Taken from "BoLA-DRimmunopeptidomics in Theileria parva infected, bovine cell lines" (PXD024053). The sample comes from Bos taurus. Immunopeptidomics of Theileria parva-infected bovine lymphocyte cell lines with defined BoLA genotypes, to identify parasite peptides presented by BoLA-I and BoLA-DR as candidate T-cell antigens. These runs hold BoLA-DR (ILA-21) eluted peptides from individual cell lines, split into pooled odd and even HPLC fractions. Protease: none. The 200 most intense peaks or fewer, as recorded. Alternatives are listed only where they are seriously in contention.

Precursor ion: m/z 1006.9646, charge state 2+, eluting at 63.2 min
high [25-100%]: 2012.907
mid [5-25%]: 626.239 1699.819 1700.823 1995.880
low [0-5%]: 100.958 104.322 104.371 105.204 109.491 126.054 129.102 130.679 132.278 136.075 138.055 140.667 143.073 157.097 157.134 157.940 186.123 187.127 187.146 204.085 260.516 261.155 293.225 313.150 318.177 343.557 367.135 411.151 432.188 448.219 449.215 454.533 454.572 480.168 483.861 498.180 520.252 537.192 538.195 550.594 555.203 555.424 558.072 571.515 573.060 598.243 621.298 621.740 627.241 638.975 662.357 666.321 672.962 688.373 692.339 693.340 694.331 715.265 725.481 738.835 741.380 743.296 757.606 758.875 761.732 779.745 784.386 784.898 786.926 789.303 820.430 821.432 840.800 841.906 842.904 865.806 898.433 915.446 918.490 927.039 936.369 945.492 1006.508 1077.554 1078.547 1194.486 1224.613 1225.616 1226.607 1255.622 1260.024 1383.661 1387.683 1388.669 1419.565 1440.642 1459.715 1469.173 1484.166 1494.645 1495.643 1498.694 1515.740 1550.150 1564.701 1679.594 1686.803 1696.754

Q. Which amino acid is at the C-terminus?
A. Asparagine, written N.

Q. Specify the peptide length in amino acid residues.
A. The peptide has 19 residues.

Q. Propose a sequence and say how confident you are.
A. [Gln->pyro-Glu]-QSDPSGAYFAWKATAMGKN [99%]

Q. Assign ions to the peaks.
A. parent 2012.907, y_16 1699.819, y_16 isotope 1700.823, b_7 626.239, y_11 1224.613, b_8 789.303, y_7 692.339, y_10 1077.554, y_8 820.430, b_6-H2O 537.192, y_12 1387.683, b_9 936.369, y_3 318.177, b_6 555.203, y_11 isotope 1225.616, y_16-NH3^2 841.906, y_4 449.215, y_5 520.252, b_5 498.180, b_15 1564.701, y_2 261.155, y_14 1515.740, b_5-H2O 480.168, y_6 621.298, internal-PSGA 313.150, y_4-NH3 432.188, b_4 411.151, a_7 598.243, b_6-H2O isotope 538.195, imm(Y) 136.075, y_8 isotope 821.432, y_7 isotope 693.340, b_7 isotope 627.241

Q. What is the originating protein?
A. Proteasome subunit alpha type-2 (PSMA2, Q3T0Y5), residues 148 to 166; the same sequence is also encoded elsewhere (other genes: 1).

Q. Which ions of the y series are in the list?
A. y2, y3, y4, y5, y6, y7, y8, y10, y11, y12, y14 and y16.

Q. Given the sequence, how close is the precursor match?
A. The calculated m/z equals 1006.9622; accordingly, the error equals +2.4 ppm.